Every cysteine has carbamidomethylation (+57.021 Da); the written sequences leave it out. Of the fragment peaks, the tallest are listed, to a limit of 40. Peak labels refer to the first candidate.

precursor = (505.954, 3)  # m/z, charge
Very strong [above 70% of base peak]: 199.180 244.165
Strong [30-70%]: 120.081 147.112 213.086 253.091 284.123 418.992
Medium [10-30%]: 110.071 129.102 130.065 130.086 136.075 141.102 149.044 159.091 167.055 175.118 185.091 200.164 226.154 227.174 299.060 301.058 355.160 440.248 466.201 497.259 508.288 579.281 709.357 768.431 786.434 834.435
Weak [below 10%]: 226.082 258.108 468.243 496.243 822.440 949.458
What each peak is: 147.112 y1 +K, 244.165 y2 +P, 496.243 y4 +HD, 709.357 y6 +NV, 822.440 y7 +L, 227.174 b2 +IL, 129.102 y1-H2O, 130.086 y1-NH3, 226.154 y2-H2O, 199.180 a2, 258.108 int DAA, 284.123 int PDA, 355.160 int PDAA, 466.201 int NVHD, 468.243 int PDAAL, 110.071 immonium H
Match: ILPDAALLNVHDPK
Match confidence: 90%
PTMs: none | Theoretical neutral mass: 1514.8457 Da | Intensity explained: 49% | Bonds covered: 6 of 13 | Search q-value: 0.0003 | Order not fixed by the main ion series: P3-L7, N9-V10, H11-D12

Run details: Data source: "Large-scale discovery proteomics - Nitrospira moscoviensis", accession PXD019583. The sample under study is from Nitrospira moscoviensis. Sample conditions: run type: fraction series; strain: M-1; genome: NZ_CP011801.1; material: cells; medium: NOB mineral salts medium with nitrite; setting: membrane bioreactor, steady state; extract: soluble protein fraction, high pH reversed-phase fractionated; fraction: high pH fraction 8. Proteins were proteolysed with trypsin. MS used: Q Exactive.